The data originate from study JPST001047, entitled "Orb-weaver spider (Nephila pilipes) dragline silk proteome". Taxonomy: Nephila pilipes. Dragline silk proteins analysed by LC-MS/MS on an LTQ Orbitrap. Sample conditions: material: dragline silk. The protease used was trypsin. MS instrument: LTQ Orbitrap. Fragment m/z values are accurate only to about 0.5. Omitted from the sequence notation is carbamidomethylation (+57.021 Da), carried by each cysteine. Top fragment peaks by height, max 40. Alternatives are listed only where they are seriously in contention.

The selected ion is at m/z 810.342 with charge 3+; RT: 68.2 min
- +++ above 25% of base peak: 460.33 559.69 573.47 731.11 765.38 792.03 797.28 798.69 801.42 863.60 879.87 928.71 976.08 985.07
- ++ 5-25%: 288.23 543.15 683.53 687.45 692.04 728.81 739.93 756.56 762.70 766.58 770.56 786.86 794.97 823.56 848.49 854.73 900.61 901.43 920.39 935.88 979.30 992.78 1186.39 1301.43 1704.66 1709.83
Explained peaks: y2 288.23 | y4 460.33 | y5 573.47 | y7 801.42 | y8 900.61 | y13 2+ 728.81 | y17 2+ 935.88 | y18 2+ 992.78 | b7 731.11 | b11 1186.39 | b12 1301.43 | b14 2+ 765.38 | b17 2+ 928.71 | b5-NH3 543.15 | b14-H2O 2+ 756.56 | b16-H2O 2+ 863.60 | y8 isotope 901.43
Best match: DNQSDNGQDDN(-17.03)DNNVDILGDLR (very low); or DNQSDN(-17.03)GQDDNDNNVDILGDLR (very low); or DNQSDNGQ(-17.03)DDNDNNVDILGDLR (very low); or DN(-17.03)QSDNGQDDNDNNVDILGDLR (very low)
Same sequence; the site is what is uncertain.